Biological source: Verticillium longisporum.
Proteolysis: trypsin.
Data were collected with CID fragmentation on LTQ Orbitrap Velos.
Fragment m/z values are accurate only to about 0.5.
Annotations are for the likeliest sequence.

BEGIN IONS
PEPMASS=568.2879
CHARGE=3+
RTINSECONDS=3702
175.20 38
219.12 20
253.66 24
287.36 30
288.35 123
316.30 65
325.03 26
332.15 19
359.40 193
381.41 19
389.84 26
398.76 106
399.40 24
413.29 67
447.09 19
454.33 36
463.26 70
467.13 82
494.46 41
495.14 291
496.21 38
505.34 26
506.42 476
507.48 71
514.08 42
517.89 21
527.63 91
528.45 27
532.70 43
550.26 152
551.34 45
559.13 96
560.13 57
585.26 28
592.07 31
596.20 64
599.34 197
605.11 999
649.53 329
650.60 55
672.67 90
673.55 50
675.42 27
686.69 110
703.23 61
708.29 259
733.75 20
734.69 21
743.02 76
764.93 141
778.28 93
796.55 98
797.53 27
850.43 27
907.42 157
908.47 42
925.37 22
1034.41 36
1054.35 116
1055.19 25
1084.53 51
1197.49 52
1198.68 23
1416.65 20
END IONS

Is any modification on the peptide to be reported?
Yes, list methylation on E10.

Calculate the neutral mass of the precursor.
By the relation M = (m/z − 1.00728) × 3, M is 1701.842 Da.

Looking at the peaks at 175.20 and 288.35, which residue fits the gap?
A gap of 113.15 fits leucine or isoleucine (L/I), residue mass 113.08.

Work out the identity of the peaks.
y1 (175.20); y2 (288.35); y3 (359.40); y4 (506.42); y6 (796.55); y6(2+) (398.76); y7(2+) (463.26); y10(2+) (605.11); y11(2+) (686.69); y12(2+) (743.02); b2 (219.12); b3 (332.15); b4 (495.14); b8 (907.42); b10 (1197.49); b10(2+) (599.34); b11(2+) (672.67); b12(2+) (708.29); b13(2+) (764.93); y8(2+) or b9(2+) (527.63); y5 or b6 (649.53); b7 or y13(2+) (778.28); b9 or y8 (1054.35); b4 13C (496.21); y4 13C (507.48); y6 13C (797.53); b8 13C (908.47); b10 13C (1198.68)

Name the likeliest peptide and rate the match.
1. FALYPGEEFE(+14.02)FALR (highly likely, 90%)

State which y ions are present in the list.
y1, y2, y3, y4, y6, y7, y10, y11 and y12.

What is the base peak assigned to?
The peak at m/z 605.11 is the ion y10(2+), which here means the last 10 residues (PGEEFEFALR), charge 2+.

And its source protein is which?
Effector protein PevD1 like (HYQ45_011649, A0A8I2ZDY5), residues 91 to 104; the same sequence is also encoded elsewhere (other genes: 1).